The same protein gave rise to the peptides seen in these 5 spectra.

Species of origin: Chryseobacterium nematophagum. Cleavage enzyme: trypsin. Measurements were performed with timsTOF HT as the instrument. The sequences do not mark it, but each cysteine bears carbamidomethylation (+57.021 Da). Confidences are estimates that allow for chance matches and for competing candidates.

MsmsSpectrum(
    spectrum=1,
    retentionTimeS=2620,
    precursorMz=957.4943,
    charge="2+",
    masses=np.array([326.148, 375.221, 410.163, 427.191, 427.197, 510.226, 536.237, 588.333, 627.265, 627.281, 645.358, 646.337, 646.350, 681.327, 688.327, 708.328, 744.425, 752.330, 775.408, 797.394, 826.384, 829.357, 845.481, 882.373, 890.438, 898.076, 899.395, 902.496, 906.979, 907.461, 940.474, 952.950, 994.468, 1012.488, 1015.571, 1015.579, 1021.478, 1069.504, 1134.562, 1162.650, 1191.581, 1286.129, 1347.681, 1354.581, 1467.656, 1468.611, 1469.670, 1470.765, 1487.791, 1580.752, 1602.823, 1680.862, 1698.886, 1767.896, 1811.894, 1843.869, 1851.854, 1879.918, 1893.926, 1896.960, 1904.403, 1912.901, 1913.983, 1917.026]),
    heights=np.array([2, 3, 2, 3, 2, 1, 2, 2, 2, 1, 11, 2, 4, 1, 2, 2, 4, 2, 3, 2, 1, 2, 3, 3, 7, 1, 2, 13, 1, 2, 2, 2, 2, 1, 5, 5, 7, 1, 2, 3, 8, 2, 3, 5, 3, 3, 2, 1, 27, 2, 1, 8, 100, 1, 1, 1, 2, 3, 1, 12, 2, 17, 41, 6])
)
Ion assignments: y3 at 375.221, y5 at 588.333, y6 at 645.358, y7 at 744.425, y8 at 845.481, y9 at 902.496, y10 at 1015.579, y11 at 1162.650, y14 at 1487.791, y16 at 1698.886, y17++ at 906.979, b4 at 427.191, b7 at 752.330, b8 at 899.395, b9 at 1012.488, b10 at 1069.504, b17 at 1767.896, y14-NH3 at 1470.765, y16-H2O at 1680.862, b4-NH3 at 410.163, b8-NH3 at 882.373, b9-H2O at 994.468, prec at 1913.983, internal NPN at 326.148
Putative peptide: TNPNPNNFLGTVGNVEVK
Reliability: 99%

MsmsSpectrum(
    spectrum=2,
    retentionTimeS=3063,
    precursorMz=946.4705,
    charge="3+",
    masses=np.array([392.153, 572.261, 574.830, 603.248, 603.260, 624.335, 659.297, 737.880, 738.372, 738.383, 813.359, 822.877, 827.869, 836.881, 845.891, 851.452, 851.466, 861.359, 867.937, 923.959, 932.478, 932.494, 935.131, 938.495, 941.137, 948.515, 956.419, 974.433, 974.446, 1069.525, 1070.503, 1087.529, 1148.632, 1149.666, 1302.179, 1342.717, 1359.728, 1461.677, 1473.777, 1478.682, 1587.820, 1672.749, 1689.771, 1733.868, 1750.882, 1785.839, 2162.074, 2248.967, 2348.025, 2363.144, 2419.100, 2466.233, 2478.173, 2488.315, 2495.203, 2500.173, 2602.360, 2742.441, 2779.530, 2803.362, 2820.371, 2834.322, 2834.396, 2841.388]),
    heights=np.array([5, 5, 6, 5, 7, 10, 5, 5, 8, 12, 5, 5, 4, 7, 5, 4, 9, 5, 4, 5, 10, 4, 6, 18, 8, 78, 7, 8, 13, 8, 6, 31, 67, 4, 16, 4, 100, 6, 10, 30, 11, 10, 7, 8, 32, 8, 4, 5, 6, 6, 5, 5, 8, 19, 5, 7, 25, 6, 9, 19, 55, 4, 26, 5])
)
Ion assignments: y6 at 624.335, y7 at 738.383, y8 at 851.466, y9 at 938.495, y11 at 1148.632, y13 at 1359.728, y14 at 1473.777, y15 at 1587.820, y16 at 1750.882, y17++ at 932.478, y23 at 2495.203, b6 at 572.261, b7 at 659.297, b9 at 861.359, b10 at 974.446, b11 at 1087.529, b14 at 1478.682, b16 at 1689.771, y13-NH3 at 1342.717, y16-NH3 at 1733.868, y17-NH3++ at 923.959, y20-NH3 at 2162.074, y22-NH3 at 2363.144, y23-NH3 at 2478.173, b10-H2O at 956.419, b11-H2O at 1069.525, b11-NH3 at 1070.503, b16-NH3 at 1672.749
Putative peptide: AASIDNSSDLIYNNPNPISLNFTAASK
Reliability: 99%

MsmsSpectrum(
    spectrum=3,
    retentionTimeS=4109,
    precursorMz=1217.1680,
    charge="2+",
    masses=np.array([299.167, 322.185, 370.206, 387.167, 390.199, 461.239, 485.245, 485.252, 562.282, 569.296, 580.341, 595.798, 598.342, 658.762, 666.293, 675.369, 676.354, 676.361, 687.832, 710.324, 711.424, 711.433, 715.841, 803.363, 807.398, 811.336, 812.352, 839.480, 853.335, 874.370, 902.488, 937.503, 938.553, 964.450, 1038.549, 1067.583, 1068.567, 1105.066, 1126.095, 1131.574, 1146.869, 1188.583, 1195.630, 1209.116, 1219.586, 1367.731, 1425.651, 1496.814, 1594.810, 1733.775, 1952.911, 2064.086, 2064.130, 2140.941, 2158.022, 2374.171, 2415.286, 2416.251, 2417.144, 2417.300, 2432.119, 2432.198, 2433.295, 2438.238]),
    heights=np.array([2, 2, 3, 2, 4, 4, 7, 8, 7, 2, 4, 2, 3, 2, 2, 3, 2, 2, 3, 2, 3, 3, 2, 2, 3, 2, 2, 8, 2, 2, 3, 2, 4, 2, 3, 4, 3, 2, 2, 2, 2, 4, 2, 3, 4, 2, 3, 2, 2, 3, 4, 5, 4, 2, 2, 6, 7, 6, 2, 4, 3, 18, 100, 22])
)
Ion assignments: y2 at 322.185, y3 at 485.252, y4 at 598.342, y5 at 711.424, y6 at 839.480, y7 at 938.553, y8 at 1067.583, y9 at 1195.630, y12 at 1496.814, y17 at 2064.086, b3 at 299.167, b4 at 370.206, b6 at 580.341, b9 at 937.503, b10 at 1038.549, b15 at 1594.810, b8-NH3 at 807.398, prec at 2433.295
Putative peptide: ALNAPIDELTSLQEVQILYFR
Reliability: 99%

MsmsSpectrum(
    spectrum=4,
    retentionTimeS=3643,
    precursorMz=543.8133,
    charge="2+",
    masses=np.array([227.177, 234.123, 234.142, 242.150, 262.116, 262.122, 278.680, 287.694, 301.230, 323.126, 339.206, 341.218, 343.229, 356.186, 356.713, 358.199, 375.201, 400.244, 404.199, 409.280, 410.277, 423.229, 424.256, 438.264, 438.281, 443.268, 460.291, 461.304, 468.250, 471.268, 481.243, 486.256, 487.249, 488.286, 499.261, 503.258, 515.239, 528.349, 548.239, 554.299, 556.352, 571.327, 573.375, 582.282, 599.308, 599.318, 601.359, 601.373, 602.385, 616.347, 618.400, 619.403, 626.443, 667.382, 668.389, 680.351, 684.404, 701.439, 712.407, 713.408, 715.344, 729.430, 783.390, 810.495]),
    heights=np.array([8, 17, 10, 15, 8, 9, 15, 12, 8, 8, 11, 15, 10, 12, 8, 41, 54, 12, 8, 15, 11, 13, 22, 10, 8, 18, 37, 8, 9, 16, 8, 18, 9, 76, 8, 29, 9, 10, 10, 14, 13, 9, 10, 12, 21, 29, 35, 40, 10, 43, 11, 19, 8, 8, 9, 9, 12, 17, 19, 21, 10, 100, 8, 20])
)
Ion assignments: y3 at 358.199, y4 at 486.256, b2 at 227.177, b3 at 341.218, b4 at 488.286, b5 at 601.373, b6 at 729.430, y4-H2O at 468.250, b6-NH3 at 712.407, a4 at 460.291, a5 at 573.375, a6 at 701.439, internal LNF at 375.201, internal NFLQ at 503.258
Putative peptide: ILNFLQPIE
Reliability: 99%

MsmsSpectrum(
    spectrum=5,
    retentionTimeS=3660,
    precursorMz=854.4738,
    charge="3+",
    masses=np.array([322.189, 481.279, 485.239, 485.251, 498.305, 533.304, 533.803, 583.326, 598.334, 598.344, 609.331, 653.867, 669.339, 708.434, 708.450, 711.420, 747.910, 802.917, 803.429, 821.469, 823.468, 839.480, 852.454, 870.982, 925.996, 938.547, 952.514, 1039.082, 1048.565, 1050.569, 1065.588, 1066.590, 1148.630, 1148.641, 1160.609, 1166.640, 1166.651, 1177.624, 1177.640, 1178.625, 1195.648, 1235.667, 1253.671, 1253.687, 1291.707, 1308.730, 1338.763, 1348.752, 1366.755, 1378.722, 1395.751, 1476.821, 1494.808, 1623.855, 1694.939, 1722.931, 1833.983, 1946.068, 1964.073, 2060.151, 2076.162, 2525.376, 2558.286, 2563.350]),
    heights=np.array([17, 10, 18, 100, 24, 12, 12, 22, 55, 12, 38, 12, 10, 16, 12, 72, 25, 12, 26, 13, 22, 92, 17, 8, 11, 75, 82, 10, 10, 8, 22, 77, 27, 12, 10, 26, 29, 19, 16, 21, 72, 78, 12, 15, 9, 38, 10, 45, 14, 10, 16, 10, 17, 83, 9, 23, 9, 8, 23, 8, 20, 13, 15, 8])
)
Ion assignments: y2 at 322.189, y3 at 485.251, y4 at 598.334, y5 at 711.420, y6 at 839.480, y7 at 938.547, y9 at 1195.648, y10 at 1308.730, y11 at 1395.751, b5 at 498.305, b7 at 708.434, b8 at 823.468, b9 at 952.514, b10 at 1065.588, b10++ at 533.304, b11 at 1166.640, b12 at 1253.671, b13 at 1366.755, b14 at 1494.808, b14++ at 747.910, b15 at 1623.855, b16 at 1722.931, b17++ at 925.996, b18 at 1964.073, b19++ at 1039.082, y8-NH3 at 1050.569, y9-H2O at 1177.640, y9-NH3 at 1178.625, y10-NH3 at 1291.707, y11-NH3 at 1378.722, b5-NH3 at 481.279, b10-NH3 at 1048.565, b11-H2O at 1148.630, b12-H2O at 1235.667, b13-H2O at 1348.752, b14-H2O at 1476.821, b15-H2O++ at 803.429, b17-NH3 at 1833.983, b18-H2O at 1946.068, b19-NH3 at 2060.151, a13 at 1338.763, a16 at 1694.939, internal QEVQ at 485.239, b10++ 13C at 533.803
Putative peptide: KALNAPIDELTSLQEVQILYFR
Reliability: 99%

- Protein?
  Uncharacterized protein (D1632_11755, A0A3M7L6F0).

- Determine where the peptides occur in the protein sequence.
  AASIDNSSDLIYNNPNPISLNFTAASK (39-65), KALNAPIDELTSLQEVQILYFR (66-87), ALNAPIDELTSLQEVQILYFR (67-87), TNPNPNNFLGTVGNVEVK (125-142), ILNFLQPIE (270-278).

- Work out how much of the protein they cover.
  27% of the protein: 76 of 278 residues.